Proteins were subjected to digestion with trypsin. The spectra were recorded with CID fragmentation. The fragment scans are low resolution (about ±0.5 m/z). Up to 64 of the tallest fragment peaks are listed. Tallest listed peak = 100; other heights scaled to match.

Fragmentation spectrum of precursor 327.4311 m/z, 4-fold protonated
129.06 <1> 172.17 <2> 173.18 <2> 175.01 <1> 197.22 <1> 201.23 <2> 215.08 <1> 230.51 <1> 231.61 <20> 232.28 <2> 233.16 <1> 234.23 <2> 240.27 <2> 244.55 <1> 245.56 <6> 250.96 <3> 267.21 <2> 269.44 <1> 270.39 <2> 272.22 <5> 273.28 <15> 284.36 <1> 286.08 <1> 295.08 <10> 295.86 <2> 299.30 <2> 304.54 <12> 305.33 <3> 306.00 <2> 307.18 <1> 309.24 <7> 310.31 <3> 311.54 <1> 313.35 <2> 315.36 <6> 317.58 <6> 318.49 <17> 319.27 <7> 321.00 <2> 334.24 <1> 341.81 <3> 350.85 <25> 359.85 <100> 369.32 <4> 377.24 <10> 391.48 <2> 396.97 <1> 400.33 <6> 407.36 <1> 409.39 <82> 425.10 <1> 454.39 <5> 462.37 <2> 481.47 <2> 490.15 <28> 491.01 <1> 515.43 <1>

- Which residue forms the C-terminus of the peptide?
  Lysine, written K.

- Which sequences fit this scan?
  FNDLVEEGKKK
Confidence: 0.95
Runners-up: n/a

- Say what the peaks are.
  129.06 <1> [?] 172.17 <2> [?] 173.18 <2> [?] 175.01 <1> [?] 197.22 <1> [?] 201.23 <2> [?] 215.08 <1> [?] 230.51 <1> [?] 231.61 <20> [?] 232.28 <2> [?] 233.16 <1> [?] 234.23 <2> [?] 240.27 <2> [?] 244.55 <1> [?] 245.56 <6> [?] 250.96 <3> [?] 267.21 <2> [?] 269.44 <1> [?] 270.39 <2> [?] 272.22 <5> [?] 273.28 <15> [y(7)+++] 284.36 <1> [?] 286.08 <1> [?] 295.08 <10> [b(5)++ or y(5)++] 295.86 <2> [?] 299.30 <2> [?] 304.54 <12> [?] 305.33 <3> [?] 306.00 <2> [?] 307.18 <1> [?] 309.24 <7> [?] 310.31 <3> [?] 311.54 <1> [?] 313.35 <2> [?] 315.36 <6> [?] 317.58 <6> [?] 318.49 <17> [?] 319.27 <7> [?] 321.00 <2> [?] 334.24 <1> [?] 341.81 <3> [?] 350.85 <25> [b(6)-H2O++ or y(6)-H2O++] 359.85 <100> [y(6)++ or b(6)++] 369.32 <4> [?] 377.24 <10> [b(3)+] 391.48 <2> [?] 396.97 <1> [?] 400.33 <6> [?] 407.36 <1> [?] 409.39 <82> [y(7)++] 425.10 <1> [?] 454.39 <5> [?] 462.37 <2> [?] 481.47 <2> [?] 490.15 <28> [b(4)+] 491.01 <1> [b(4)+ 13C] 515.43 <1> [?]

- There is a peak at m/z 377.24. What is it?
  At m/z 377.24: b(3)+, corresponding to the first 3 residues (FND), charge 1+.